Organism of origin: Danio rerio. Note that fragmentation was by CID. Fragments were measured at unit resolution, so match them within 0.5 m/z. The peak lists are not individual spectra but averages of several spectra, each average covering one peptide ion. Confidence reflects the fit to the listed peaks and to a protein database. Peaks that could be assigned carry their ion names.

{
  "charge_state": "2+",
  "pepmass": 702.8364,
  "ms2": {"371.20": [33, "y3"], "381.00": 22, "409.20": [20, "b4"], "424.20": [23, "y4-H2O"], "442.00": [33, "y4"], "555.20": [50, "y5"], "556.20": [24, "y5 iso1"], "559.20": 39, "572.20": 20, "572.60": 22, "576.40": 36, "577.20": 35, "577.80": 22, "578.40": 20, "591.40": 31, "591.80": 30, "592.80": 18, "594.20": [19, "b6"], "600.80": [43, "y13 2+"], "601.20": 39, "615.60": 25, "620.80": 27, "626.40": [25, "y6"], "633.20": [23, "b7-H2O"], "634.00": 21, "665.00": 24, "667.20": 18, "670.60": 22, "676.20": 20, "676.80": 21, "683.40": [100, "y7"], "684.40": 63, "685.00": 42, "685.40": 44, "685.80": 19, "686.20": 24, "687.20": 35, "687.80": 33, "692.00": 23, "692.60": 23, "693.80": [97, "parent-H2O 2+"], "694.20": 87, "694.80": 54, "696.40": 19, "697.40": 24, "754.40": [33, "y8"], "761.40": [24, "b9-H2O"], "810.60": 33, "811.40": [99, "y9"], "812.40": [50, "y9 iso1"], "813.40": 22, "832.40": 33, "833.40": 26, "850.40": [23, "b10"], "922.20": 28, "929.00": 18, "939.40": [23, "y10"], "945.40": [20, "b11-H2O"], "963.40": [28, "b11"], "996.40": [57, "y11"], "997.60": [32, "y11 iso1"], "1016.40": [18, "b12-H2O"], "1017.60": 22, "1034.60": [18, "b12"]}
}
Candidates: {"GFGFGQGAGALAHSQ": 0.99}
Formula: C62H89N19O19 | Calculated mass: 1403.6582 Da